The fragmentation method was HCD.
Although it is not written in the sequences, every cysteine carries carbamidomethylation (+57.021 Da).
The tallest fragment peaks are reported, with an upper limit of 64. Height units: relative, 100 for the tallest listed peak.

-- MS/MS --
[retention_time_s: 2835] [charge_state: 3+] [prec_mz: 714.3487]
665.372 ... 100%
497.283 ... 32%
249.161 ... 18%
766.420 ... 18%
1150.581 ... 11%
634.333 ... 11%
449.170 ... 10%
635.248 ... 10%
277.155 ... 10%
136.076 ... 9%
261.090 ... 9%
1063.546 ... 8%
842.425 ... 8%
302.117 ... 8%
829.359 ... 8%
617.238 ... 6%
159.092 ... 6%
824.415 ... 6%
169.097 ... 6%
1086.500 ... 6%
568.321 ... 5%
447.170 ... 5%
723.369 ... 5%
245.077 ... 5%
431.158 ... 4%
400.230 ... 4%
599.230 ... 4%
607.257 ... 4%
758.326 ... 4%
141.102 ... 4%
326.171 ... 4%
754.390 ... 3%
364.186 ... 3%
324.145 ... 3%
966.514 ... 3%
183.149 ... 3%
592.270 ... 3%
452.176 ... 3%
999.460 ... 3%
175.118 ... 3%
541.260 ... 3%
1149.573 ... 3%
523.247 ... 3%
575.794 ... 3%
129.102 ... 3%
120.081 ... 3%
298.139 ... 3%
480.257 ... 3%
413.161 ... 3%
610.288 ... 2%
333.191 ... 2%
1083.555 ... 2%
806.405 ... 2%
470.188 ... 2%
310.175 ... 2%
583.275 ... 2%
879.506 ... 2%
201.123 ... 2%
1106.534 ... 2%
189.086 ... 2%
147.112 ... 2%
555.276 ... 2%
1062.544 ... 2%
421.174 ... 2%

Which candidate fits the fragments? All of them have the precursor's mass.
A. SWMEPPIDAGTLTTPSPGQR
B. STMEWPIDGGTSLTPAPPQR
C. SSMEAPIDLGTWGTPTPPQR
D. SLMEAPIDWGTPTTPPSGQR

Candidate B. How many b and y ions match? 1 for A, 11 for B, 3 for C and 2 for D.

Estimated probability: 99%
Peak assignments: 665.372 [y6] | 497.283 [y4] | 766.420 [y7] | 449.170 [b4] | 635.248 [b5] | 261.090 [int. ME] | 302.117 [b3-H2O] | 617.238 [b5-H2O] | 159.092 [immonium W] | 169.097 [int. PA] | 568.321 [y5] | 447.170 [int. MEW] | 431.158 [b4-H2O] | 400.230 [y3] | 607.257 [a5] | 141.102 [int. PA-CO] | 326.171 [int. PID] | 175.118 [y1] | 541.260 [int. PIDGGT] | 480.257 [y4-NH3] | 333.191 [y6^2] | 879.506 [y8] | 201.123 [int. SL] | 189.086 [b2] | 421.174 [a4]